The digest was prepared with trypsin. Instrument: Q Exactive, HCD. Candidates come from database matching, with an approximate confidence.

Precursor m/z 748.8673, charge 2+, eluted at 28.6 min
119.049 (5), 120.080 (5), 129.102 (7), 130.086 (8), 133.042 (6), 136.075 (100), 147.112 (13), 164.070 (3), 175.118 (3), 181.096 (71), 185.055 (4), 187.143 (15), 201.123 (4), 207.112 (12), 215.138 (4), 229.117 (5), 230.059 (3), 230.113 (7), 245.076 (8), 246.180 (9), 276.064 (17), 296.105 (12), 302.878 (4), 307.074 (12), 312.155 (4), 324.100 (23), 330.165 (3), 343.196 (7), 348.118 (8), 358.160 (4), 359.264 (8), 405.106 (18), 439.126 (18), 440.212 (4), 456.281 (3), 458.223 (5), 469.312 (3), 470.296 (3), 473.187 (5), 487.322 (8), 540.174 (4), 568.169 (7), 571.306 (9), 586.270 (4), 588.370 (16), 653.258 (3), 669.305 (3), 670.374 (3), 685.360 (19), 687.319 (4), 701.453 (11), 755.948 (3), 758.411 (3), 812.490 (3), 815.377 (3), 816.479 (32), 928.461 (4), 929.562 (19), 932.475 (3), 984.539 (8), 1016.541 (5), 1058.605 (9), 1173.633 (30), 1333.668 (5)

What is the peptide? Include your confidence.
YC(cam)DEIDLTQLVK
Match probability: 99%

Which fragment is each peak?
129.102: y1-18; 130.086: y1-17; 133.042: C(cam) immonium; 136.075: Y immonium; 147.112: y1; 187.143: int(LT-28); 201.123: int(ID-28); 215.138: int(LT); 229.117: int(ID); 230.113: int(TQ); 245.076: int(DE); 246.180: y2; 276.064: int(C(cam)D); 296.105: a2; 312.155: int(DLT-18); 324.100: b2; 330.165: int(DLT); 343.196: int(LTQ); 358.160: int(DEI); 359.264: y3; 405.106: int(C(cam)DE); 439.126: b3; 456.281: y8-18^2; 458.223: int(DLTQ); 469.312: y4-18; 470.296: y4-17; 473.187: int(DEID); 487.322: y4; 540.174: a4; 568.169: b4; 588.370: y5; 701.453: y6; 816.479: y7; 929.562: y8; 1058.605: y9; 1173.633: y10; 1333.668: y11

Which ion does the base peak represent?
mz=136.075; ion=Y immonium; description=the immonium ion of tyrosine

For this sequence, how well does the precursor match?
Calculated m/z 748.8687 implies an error of -1.9 ppm.

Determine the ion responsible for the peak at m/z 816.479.
The ion y7 gives the peak at m/z 816.479; it corresponds to the last 7 residues (DLTQLVK), charge 1+.

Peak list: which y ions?
y1, y2, y3, y4, y5, y6, y7, y8, y9, y10 and y11.